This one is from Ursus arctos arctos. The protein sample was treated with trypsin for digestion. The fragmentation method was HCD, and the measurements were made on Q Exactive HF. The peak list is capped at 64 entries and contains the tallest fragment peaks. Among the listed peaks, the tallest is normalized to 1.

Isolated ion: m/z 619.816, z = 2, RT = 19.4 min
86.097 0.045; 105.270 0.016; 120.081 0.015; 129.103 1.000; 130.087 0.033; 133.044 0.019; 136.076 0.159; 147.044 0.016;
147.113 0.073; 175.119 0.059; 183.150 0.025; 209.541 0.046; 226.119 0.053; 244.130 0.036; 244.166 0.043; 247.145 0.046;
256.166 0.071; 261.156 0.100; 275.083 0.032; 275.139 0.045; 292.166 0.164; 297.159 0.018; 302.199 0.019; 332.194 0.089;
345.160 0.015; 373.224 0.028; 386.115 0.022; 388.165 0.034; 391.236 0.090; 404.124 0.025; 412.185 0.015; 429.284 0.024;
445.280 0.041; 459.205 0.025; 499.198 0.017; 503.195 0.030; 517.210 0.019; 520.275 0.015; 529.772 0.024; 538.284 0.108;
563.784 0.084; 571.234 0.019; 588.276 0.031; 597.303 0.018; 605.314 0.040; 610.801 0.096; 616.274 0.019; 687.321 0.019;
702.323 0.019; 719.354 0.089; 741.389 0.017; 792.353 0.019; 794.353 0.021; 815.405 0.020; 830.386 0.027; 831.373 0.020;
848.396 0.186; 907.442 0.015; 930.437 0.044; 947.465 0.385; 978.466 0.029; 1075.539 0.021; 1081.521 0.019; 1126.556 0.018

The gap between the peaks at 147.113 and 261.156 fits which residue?
The spacing comes out at 114.043. That corresponds to asparagine (N), residue mass 114.043.

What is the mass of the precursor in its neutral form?
The neutral mass is 1237.617 Da, from (m/z − 1.00728) × 2.

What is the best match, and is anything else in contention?
YKVENC[Carbamidomethyl]LANK
Certainty: confident
Alternative assignments: none close

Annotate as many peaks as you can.
86.097  immonium L/I
129.103  y1-18
130.087  y1-17
133.044  immonium C(cam)
136.076  immonium Y
147.113  y1
244.130  y2-17
261.156  y2
275.083  int NC[Carbamidomethyl]
275.139  b2-17
292.166  b2
332.194  y3
345.160  int C[Carbamidomethyl]LA
373.224  b3-18
386.115  int ENC[Carbamidomethyl]-18
388.165  int NC[Carbamidomethyl]L
391.236  b3
404.124  int ENC[Carbamidomethyl]
445.280  y4
459.205  int NC[Carbamidomethyl]LA
503.195  int VENC[Carbamidomethyl]
517.210  int ENC[Carbamidomethyl]L
520.275  b4
529.772  y9-17^2
538.284  y9^2
605.314  y5
702.323  y6-17
719.354  y6
794.353  b6
830.386  y7-18
831.373  y7-17
848.396  y7
907.442  b7
930.437  y8-17
947.465  y8
978.466  b8